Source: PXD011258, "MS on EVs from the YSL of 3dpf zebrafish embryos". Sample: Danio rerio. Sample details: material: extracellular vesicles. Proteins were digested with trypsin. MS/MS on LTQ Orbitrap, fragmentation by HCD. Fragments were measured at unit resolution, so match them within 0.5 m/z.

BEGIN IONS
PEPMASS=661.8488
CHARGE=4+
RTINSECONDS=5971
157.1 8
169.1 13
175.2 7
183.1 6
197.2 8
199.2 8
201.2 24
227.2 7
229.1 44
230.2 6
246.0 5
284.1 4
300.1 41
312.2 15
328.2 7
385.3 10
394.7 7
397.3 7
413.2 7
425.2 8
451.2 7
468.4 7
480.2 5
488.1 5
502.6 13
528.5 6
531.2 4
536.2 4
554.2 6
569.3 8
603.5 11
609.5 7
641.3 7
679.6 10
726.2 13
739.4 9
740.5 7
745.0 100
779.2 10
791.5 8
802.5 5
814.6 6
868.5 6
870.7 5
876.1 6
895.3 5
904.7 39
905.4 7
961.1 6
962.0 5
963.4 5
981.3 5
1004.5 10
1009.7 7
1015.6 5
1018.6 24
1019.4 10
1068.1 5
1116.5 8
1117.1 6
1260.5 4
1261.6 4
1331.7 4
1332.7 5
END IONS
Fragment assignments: {"y20+++": 745.0, "b2+": 229.1, "b3+": 300.1, "y16++": 904.7, "y18++": 1018.6, "a2+": 201.2, "y16+++": 603.5, "a4+": 385.3, "y18+++": 679.6, "y6+": 739.4, "y20++": 1116.5, "y1-H2O+": 157.1, "y14++": 791.5, "b4+": 413.2, "b6+": 609.5, "y1+": 175.2, "y17++": 961.1, "y7+": 868.5, "y19++": 1068.1, "y8+": 1015.6, "y11+": 1260.5, "y12+": 1331.7, "y11+ isotope": 1261.6}
Candidate: VEALPVDLPEHIASASFETH[Carbamidomethyl]AVVR (confidence 70%)
Precursor neutral mass: 2643.366 Da